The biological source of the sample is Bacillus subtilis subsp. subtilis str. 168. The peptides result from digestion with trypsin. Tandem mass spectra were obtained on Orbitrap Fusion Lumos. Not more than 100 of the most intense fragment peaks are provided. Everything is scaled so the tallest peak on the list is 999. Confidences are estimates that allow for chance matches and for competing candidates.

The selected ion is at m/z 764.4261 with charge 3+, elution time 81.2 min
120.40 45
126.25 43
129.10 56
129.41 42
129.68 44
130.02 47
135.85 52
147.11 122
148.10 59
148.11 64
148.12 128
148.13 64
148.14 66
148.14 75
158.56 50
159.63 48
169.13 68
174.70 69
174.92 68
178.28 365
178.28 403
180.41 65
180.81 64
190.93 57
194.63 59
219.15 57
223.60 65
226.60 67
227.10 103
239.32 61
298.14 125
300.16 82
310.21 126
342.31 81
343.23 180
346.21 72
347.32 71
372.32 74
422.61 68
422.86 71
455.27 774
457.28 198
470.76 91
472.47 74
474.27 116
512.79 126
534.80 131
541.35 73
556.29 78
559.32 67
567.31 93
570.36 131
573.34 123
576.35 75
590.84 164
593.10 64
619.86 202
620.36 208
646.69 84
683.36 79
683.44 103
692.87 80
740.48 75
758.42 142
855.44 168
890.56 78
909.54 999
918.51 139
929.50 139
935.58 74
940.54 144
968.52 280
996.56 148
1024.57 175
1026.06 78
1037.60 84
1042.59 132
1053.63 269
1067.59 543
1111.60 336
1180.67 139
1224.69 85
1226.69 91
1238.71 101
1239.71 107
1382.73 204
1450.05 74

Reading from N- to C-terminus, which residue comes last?
Lysine, i.e. K.

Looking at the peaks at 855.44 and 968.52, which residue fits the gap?
The gap comes to 113.08. The residue that fits is leucine or isoleucine (L/I), residue mass 113.08.

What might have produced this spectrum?
ADIFSAHLLVLSDPELLNPVK [near certain]

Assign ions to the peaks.
y1-H2O (129.10), y1 (147.11), int. PE (227.10), b3 (300.16), y3 (343.23), y8^2 (455.27), y4 (457.28), y9^2 (512.79), int. PELLN (567.31), y5 (570.36), b11^2 (590.84), y6 (683.44), precursor-H2O^3 (758.42), b8 (855.44), y8 (909.54), b9 (968.52), y18^2 (996.56), y9 (1024.57), b10 (1067.59), y10 (1111.60), b11 (1180.67), y11 (1224.69), b13 (1382.73)

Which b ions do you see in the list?
b3, b8, b9, b10, b11 and b13.

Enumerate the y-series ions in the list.
y1, y3, y4, y5, y6, y8, y9, y10, y11 and y18.